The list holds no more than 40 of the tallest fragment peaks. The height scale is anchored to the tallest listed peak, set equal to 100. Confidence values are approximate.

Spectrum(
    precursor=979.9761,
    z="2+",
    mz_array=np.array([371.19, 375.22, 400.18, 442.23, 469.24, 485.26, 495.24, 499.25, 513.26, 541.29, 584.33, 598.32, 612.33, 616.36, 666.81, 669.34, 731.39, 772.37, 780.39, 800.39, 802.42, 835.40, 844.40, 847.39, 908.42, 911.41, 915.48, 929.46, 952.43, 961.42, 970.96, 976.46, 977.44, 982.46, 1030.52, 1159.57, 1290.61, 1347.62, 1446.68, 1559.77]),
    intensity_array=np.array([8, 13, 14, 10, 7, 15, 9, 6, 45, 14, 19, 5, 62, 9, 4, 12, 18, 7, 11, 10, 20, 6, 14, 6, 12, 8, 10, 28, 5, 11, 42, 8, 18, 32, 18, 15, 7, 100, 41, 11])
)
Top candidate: AAGAELVGMEDLADQIK(+100.02)K
Assignment confidence: fairly confident
Next best: none
Modifications: succinylation on K17
Chemical formula: C83H139N21O31S
Monoisotopic mass: 1957.9667 Da
Explained intensity: 67%
Bonds covered: 10 of 17
Precursor neutral mass: 1957.938 Da
Ion assignments: 371.19 = internal GAEL, 375.22 = y2+, 400.18 = b5+, 485.26 = a6+, 495.24 = b6-H2O+, 513.26 = b6+, 612.33 = b7+, 616.36 = y4+, 731.39 = y5+, 780.39 = y13++, 800.39 = b9+, 802.42 = y6+, 911.41 = b10-H2O+, 970.96 = parent-H2O++, 1030.52 = y8+, 1159.57 = y9+, 1290.61 = y10+, 1347.62 = y11+, 1446.68 = y12+, 1559.77 = y13+

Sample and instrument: The protease used was trypsin.